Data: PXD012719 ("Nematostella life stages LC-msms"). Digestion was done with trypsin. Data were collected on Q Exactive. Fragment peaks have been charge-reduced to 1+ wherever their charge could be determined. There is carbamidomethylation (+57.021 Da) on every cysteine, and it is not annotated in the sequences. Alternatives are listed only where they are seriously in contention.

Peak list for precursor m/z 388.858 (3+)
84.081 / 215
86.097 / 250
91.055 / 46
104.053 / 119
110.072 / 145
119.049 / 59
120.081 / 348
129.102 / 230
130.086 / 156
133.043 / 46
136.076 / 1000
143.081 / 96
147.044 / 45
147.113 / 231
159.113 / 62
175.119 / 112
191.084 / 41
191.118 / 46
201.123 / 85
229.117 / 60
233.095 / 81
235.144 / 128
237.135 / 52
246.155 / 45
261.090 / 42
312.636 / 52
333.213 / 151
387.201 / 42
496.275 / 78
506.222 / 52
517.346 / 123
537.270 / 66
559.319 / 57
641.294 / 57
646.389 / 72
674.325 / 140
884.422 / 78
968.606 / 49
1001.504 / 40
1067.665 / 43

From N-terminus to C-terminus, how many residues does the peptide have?
9 amino acid residues.

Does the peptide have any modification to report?
No modifications to list.

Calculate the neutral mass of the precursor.
1163.552 Da. Working: subtract the proton mass 1.00728 from the m/z, then multiply by 3.

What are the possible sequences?
YVEVHFNEK - highly likely, 90%; or FKDDYYSVK - less likely, 5%

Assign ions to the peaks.
136.08 -> imm(Y), 120.08 -> imm(F), 147.11 -> y1, 129.10 -> y1-H2O, 84.08 -> imm(K-NH3), 130.09 -> y1-NH3, 110.07 -> imm(H), 674.33 -> y5, 235.14 -> a2, 201.12 -> internal-VE-CO, 884.42 -> y7-H2O, 537.27 -> y4, 229.12 -> internal-VE, 237.14 -> internal-VH, 387.20 -> y6++, 1001.50 -> y8

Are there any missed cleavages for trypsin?
Zero.